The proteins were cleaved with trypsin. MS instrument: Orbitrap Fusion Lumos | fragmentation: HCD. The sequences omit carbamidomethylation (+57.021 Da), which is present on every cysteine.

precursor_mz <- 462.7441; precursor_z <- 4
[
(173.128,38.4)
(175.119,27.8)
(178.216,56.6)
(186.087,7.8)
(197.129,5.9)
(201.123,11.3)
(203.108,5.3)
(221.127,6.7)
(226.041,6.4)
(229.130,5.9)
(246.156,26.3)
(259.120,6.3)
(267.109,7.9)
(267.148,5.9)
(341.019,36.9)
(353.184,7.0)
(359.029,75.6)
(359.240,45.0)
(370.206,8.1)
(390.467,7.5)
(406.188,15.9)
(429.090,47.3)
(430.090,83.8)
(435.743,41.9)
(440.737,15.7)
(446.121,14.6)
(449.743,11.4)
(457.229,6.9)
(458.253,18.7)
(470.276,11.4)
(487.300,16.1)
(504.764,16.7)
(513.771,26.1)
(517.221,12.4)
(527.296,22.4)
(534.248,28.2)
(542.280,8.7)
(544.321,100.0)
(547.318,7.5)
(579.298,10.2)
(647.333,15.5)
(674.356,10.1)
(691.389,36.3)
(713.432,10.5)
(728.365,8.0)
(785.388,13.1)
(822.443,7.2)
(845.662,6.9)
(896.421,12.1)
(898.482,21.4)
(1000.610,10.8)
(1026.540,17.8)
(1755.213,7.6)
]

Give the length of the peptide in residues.
15 residues.

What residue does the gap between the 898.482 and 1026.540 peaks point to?
Here the gap is 128.058, a match for glutamine (Q) with its residue mass of 128.059.

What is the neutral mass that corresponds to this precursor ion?
1846.947 Da, i.e. (m/z − 1.00728) × 4.

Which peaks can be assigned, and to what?
* 175.119 = y1
* 246.156 = y2
* 359.240 = y3
* 487.300 = y4
* 544.321 = y5
* 691.389 = y6
* 822.443 = y7
* 728.365 = b5
* 785.388 = b6
* 898.482 = b7
* 449.743 = b7²⁺
* 1026.540 = b8
* 513.771 = b8²⁺
* 579.298 = b9²⁺
* 229.130 = y2-NH3
* 470.276 = y4-NH3
* 527.296 = y5-NH3
* 674.356 = y6-NH3
* 440.737 = b7-H2O²⁺
* 504.764 = b8-H2O²⁺
* 186.087 = internal GQ
* 370.206 = internal AGLQ

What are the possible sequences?
REK[GG]EAGLQMFGQLAR
Probability: 99%

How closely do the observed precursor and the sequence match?
The calculated m/z comes out at 462.7441, for an error of +0.1 ppm.

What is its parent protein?
Ubiquitin conjugation factor E4 A (UBE4A, Q14139), residues 830 to 844.

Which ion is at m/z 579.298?
For m/z 579.298, the assignment is b9²⁺: the first 9 residues (REKEAGLQM), charge 2+.